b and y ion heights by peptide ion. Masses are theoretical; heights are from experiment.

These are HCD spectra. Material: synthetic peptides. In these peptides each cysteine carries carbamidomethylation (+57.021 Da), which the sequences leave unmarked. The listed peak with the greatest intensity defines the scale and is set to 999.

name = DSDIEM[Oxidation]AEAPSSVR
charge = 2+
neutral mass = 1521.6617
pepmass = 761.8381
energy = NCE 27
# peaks
Mz = 175.119 height = 100 id = y(1)
Mz = 203.066 height = 40 id = b(2)
Mz = 274.187 height = 30 id = y(2)
Mz = 318.093 height = 629 id = b(3)
Mz = 361.219 height = 50 id = y(3)
Mz = 431.177 height = 170 id = b(4)
Mz = 448.251 height = 40 id = y(4)
Mz = 482.232 height = 40 id = y(9)++
Mz = 545.304 height = 999 id = y(5)
Mz = 546.753 height = 70 id = y(10)++
Mz = 560.220 height = 130 id = b(5)
Mz = 603.295 height = 50 id = y(11)++
Mz = 616.341 height = 629 id = y(6)
Mz = 707.255 height = 110 id = b(6)
Mz = 745.384 height = 500 id = y(7)
Mz = 778.292 height = 110 id = b(7)
Mz = 816.421 height = 519 id = y(8)
Mz = 907.335 height = 80 id = b(8)
Mz = 963.456 height = 400 id = y(9)
Mz = 978.372 height = 70 id = b(9)
Mz = 1092.499 height = 490 id = y(10)
Mz = 1205.583 height = 30 id = y(11)
END

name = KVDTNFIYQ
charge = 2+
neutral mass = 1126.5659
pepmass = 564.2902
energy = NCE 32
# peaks
Mz = 147.076 height = 999 id = y(1)
Mz = 310.140 height = 679 id = y(2)
Mz = 343.198 height = 50 id = b(3)
Mz = 444.245 height = 20 id = b(4)
Mz = 558.288 height = 110 id = b(5)
Mz = 705.357 height = 330 id = b(6)
Mz = 818.441 height = 300 id = b(7)
Mz = 981.504 height = 90 id = b(8)
END

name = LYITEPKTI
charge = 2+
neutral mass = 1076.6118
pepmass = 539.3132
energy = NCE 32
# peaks
Mz = 132.102 height = 30 id = y(1)
Mz = 233.150 height = 60 id = y(2)
Mz = 277.155 height = 729 id = b(2)
Mz = 361.245 height = 60 id = y(3)
Mz = 390.239 height = 30 id = b(3)
Mz = 401.239 height = 10 id = y(7)++
Mz = 458.297 height = 999 id = y(4)
Mz = 473.766 height = 10 id = b(8)++
Mz = 491.286 height = 20 id = b(4)
Mz = 587.340 height = 90 id = y(5)
Mz = 688.388 height = 370 id = y(6)
Mz = 801.472 height = 470 id = y(7)
Mz = 946.524 height = 30 id = b(8)
Mz = 964.535 height = 130 id = y(8)
END

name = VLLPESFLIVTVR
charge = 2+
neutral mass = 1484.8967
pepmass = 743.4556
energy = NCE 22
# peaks
Mz = 213.160 height = 330 id = b(2)
Mz = 326.244 height = 200 id = b(3)
Mz = 375.235 height = 40 id = y(3)
Mz = 474.303 height = 40 id = y(4)
Mz = 580.837 height = 999 id = y(10)++
Mz = 587.388 height = 30 id = y(5)
Mz = 637.379 height = 420 id = y(11)++
Mz = 700.472 height = 30 id = y(6)
Mz = 786.440 height = 20 id = b(7)
Mz = 847.540 height = 30 id = y(7)
Mz = 899.524 height = 10 id = b(8)
Mz = 934.572 height = 30 id = y(8)
Mz = 1012.608 height = 10 id = b(9)
Mz = 1063.615 height = 20 id = y(9)
Mz = 1160.667 height = 529 id = y(10)
Mz = 1273.751 height = 50 id = y(11)
END

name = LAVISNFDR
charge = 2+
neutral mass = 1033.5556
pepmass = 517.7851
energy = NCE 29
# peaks
Mz = 175.119 height = 90 id = y(1)
Mz = 185.128 height = 589 id = b(2)
Mz = 284.197 height = 310 id = b(3)
Mz = 290.146 height = 10 id = y(2)
Mz = 376.190 height = 30 id = y(6)++
Mz = 397.281 height = 10 id = b(4)
Mz = 425.725 height = 40 id = y(7)++
Mz = 437.214 height = 30 id = y(3)
Mz = 551.257 height = 110 id = y(4)
Mz = 638.289 height = 999 id = y(5)
Mz = 751.373 height = 819 id = y(6)
Mz = 850.442 height = 559 id = y(7)
Mz = 921.479 height = 210 id = y(8)
END

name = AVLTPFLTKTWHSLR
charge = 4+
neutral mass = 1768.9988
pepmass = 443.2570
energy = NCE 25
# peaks
Mz = 171.113 height = 130 id = b(2)
Mz = 375.235 height = 20 id = y(3)
Mz = 430.244 height = 10 id = y(10)+++
Mz = 462.594 height = 999 id = y(11)+++
Mz = 496.277 height = 190 id = y(12)+++
Mz = 512.294 height = 10 id = y(4)
Mz = 514.785 height = 40 id = y(8)++
Mz = 533.972 height = 40 id = y(13)+++
Mz = 571.327 height = 100 id = y(9)++
Mz = 644.862 height = 80 id = y(10)++
Mz = 693.388 height = 410 id = y(11)++
Mz = 698.373 height = 20 id = y(5)
Mz = 743.912 height = 20 id = y(12)++
Mz = 799.421 height = 10 id = y(6)
END

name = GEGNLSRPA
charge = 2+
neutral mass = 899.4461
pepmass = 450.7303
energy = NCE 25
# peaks
Mz = 187.071 height = 410 id = b(2)
Mz = 187.108 height = 250 id = y(2)
Mz = 244.093 height = 80 id = b(3)
Mz = 272.166 height = 10 id = y(5)++
Mz = 329.188 height = 20 id = y(6)++
Mz = 343.209 height = 160 id = y(3)
Mz = 357.698 height = 30 id = y(7)++
Mz = 358.136 height = 70 id = b(4)
Mz = 422.220 height = 10 id = y(8)++
Mz = 430.241 height = 999 id = y(4)
Mz = 471.220 height = 70 id = b(5)
Mz = 543.325 height = 420 id = y(5)
Mz = 657.368 height = 140 id = y(6)
Mz = 714.389 height = 909 id = y(7)
END

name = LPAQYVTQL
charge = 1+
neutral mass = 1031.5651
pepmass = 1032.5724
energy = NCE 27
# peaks
Mz = 211.144 height = 40 id = b(2)
Mz = 260.160 height = 40 id = y(2)
Mz = 361.208 height = 70 id = y(3)
Mz = 410.240 height = 250 id = b(4)
Mz = 573.303 height = 450 id = b(5)
Mz = 623.340 height = 60 id = y(5)
Mz = 672.372 height = 999 id = b(6)
Mz = 751.398 height = 70 id = y(6)
Mz = 773.419 height = 400 id = b(7)
Mz = 901.478 height = 519 id = b(8)
Mz = 919.488 height = 140 id = y(8)
END

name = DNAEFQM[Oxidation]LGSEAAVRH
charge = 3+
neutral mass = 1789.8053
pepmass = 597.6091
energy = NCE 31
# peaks
Mz = 156.077 height = 470 id = y(1)
Mz = 230.077 height = 999 id = b(2)
Mz = 241.645 height = 20 id = y(4)++
Mz = 277.164 height = 30 id = y(5)++
Mz = 301.114 height = 320 id = b(3)
Mz = 312.178 height = 230 id = y(2)
Mz = 341.685 height = 20 id = y(6)++
Mz = 385.201 height = 30 id = y(7)++
Mz = 411.246 height = 150 id = y(3)
Mz = 413.712 height = 100 id = y(8)++
Mz = 430.157 height = 110 id = b(4)
Mz = 470.254 height = 80 id = y(9)++
Mz = 482.283 height = 250 id = y(4)
Mz = 543.772 height = 240 id = y(10)++
Mz = 553.320 height = 300 id = y(5)
Mz = 577.225 height = 30 id = b(5)
Mz = 607.801 height = 180 id = y(11)++
Mz = 681.335 height = 559 id = y(12)++
Mz = 682.363 height = 240 id = y(6)
Mz = 745.856 height = 200 id = y(13)++
Mz = 769.395 height = 200 id = y(7)
Mz = 781.375 height = 250 id = y(14)++
Mz = 826.417 height = 579 id = y(8)
Mz = 852.319 height = 30 id = b(7)
Mz = 939.501 height = 230 id = y(9)
Mz = 1086.536 height = 120 id = y(10)
END

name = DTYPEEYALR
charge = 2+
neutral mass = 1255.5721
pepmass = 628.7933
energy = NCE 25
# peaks
Mz = 175.119 height = 20 id = y(1)
Mz = 217.082 height = 140 id = b(2)
Mz = 288.203 height = 10 id = y(2)
Mz = 359.240 height = 30 id = y(3)
Mz = 380.145 height = 30 id = b(3)
Mz = 439.224 height = 999 id = y(7)++
Mz = 520.756 height = 460 id = y(8)++
Mz = 522.303 height = 60 id = y(4)
Mz = 651.346 height = 70 id = y(5)
Mz = 780.389 height = 70 id = y(6)
Mz = 877.441 height = 879 id = y(7)
Mz = 1040.505 height = 70 id = y(8)
END

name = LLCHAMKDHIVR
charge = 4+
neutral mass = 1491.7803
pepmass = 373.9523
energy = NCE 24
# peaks
Mz = 175.119 height = 30 id = y(1)
Mz = 227.175 height = 30 id = b(2)
Mz = 262.669 height = 90 id = y(4)++
Mz = 274.187 height = 80 id = y(2)
Mz = 320.182 height = 30 id = y(5)++
Mz = 369.534 height = 170 id = y(9)+++
Mz = 384.230 height = 50 id = y(6)++
Mz = 387.206 height = 20 id = b(3)
Mz = 387.271 height = 100 id = y(3)
Mz = 422.878 height = 889 id = y(10)+++
Mz = 449.750 height = 80 id = y(7)++
Mz = 460.573 height = 999 id = y(11)+++
Mz = 485.269 height = 220 id = y(8)++
Mz = 524.330 height = 80 id = y(4)
Mz = 553.798 height = 360 id = y(9)++
Mz = 633.813 height = 110 id = y(10)++
Mz = 639.357 height = 50 id = y(5)
Mz = 767.452 height = 40 id = y(6)
Mz = 898.493 height = 30 id = y(7)
Mz = 969.530 height = 20 id = y(8)
END

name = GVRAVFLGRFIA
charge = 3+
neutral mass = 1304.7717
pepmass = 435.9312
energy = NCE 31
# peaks
Mz = 203.139 height = 10 id = y(2)
Mz = 242.156 height = 20 id = b(5)++
Mz = 313.198 height = 50 id = b(3)
Mz = 315.690 height = 30 id = b(6)++
Mz = 338.711 height = 20 id = y(6)++
Mz = 384.235 height = 90 id = b(4)
Mz = 478.793 height = 340 id = b(9)++
Mz = 483.304 height = 430 id = b(5)
Mz = 506.309 height = 30 id = y(4)
Mz = 552.327 height = 210 id = b(10)++
Mz = 563.330 height = 999 id = y(5)
Mz = 575.348 height = 20 id = y(10)++
Mz = 608.869 height = 80 id = b(11)++
Mz = 630.372 height = 579 id = b(6)
Mz = 676.414 height = 450 id = y(6)
Mz = 743.456 height = 10 id = b(7)
Mz = 823.482 height = 90 id = y(7)
END